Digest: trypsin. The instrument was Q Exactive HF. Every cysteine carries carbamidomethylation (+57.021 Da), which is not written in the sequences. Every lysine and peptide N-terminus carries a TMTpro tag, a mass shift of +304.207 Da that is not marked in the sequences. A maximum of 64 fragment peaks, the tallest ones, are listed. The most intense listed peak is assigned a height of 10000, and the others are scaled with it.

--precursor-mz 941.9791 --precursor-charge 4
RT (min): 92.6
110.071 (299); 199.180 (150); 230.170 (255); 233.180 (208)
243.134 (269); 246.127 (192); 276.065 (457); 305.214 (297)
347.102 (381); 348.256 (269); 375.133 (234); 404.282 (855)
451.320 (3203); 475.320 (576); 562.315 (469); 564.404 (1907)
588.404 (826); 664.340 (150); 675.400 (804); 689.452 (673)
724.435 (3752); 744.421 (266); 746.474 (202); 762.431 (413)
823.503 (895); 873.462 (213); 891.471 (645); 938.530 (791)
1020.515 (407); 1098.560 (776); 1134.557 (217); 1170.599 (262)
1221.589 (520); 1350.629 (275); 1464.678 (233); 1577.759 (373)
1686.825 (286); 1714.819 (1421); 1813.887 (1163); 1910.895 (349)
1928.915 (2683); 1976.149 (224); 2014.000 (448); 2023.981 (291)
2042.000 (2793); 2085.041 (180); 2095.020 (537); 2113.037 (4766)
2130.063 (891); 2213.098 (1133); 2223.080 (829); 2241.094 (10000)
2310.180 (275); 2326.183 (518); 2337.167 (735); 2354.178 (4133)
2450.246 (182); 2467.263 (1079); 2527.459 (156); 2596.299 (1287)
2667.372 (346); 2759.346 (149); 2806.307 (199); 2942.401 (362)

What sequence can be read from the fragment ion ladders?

The 4+ precursor ion, m/z 941.9791, has neutral mass 3763.887 Da.

y ions read from the C-terminal end; the starting point is water plus a proton (19.018):
y1 451.320: +432.302 = K(+304.21)
y2 564.404: +113.084 = L/I
y3 724.435: +160.031 = C(+57.02)
y4 823.503: +99.068 = V
y5 938.530: +115.027 = D
y6 1098.560: +160.030 = C(+57.02)
How far from the last y ion to MH+? 2666.33 = an unread stretch

Start at 1.007 (a proton) and follow the b series from the N-terminus:
b? 562.315: +561.308 = a gap (could be A + W, or C(+57.02) + P, or E + Q, after taking off the terminal +304.21, in either order)
b? 675.400: +113.085 = L/I
b? 762.431: +87.031 = S
b? 891.471: +129.040 = E
b? 1020.515: +129.044 = E
b? 1134.557: +114.042 = N
b? 1221.589: +87.032 = S
b? 1350.629: +129.040 = E
b? 1464.678: +114.049 = maybe N, or G + G
b? 1577.759: +113.081 = L/I
b? 1714.819: +137.060 = H
b? 1813.887: +99.068 = V
b? 1928.915: +115.028 = D
b? 2042.000: +113.085 = L/I
b? 2113.037: +71.037 = A
b? 2241.094: +128.057 = Q
b? 2354.178: +113.084 = L/I
b? 2467.263: +113.085 = L/I
b? 2596.299: +129.036 = E
b? 2942.401: +346.102 = a gap (could be C(+57.02) + W, in either order)

Between the cleavages of b 2596.299 and y 1098.560, by the precursor mass: 71.04 = A

What the steps support is (561.308 Da)LSEENSE(114.049 Da)LHVDLAQLLEACDVCLK; they leave the rest open. Any L could be I.

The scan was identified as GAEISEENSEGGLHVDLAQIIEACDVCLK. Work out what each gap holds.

561.308: [+304.2071]-GAE, 561.308 by calculation
114.049: GG, 114.043 by calculation
The whole peptide comes to 3763.889 Da, against 3763.887 measured.

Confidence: 99%
Peak labels: 451.320 -> y_1 +K, 564.404 -> y_2 +L, 724.435 -> y_3 +C, 823.503 -> y_4 +V, 938.530 -> y_5 +D, 1098.560 -> y_6 +C, 562.315 -> b_3 +GAE, 675.400 -> b_4 +I, 762.431 -> b_5 +S, 891.471 -> b_6 +E, 1020.515 -> b_7 +E, 1134.557 -> b_8 +N, 1221.589 -> b_9 +S, 1350.629 -> b_10 +E, 1464.678 -> b_12 +GG, 1577.759 -> b_13 +L, 1714.819 -> b_14 +H, 1813.887 -> b_15 +V, 1928.915 -> b_16 +D, 2042.000 -> b_17 +L, 2113.037 -> b_18 +A, 2241.094 -> b_19 +Q, 2354.178 -> b_20 +I, 2467.263 -> b_21 +I, 2596.299 -> b_22 +E, 2942.401 -> b_25 +ACD, 744.421 -> b_5-H2O, 873.462 -> b_6-H2O, 1910.895 -> b_16-H2O, 2023.981 -> b_17-H2O, 2095.020 -> b_18-H2O, 2223.080 -> b_19-H2O, 2337.167 -> b_20-NH3, 2450.246 -> b_21-NH3, 1686.825 -> a_14, 2014.000 -> a_17, 2085.041 -> a_18, 2213.098 -> a_19, 2326.183 -> a_20, 243.134 -> int(EI), 276.065 -> int(CD), 347.102 -> int(ACD), 375.133 -> int(CDV), 110.071 -> immonium H, 305.214 -> cleaved tag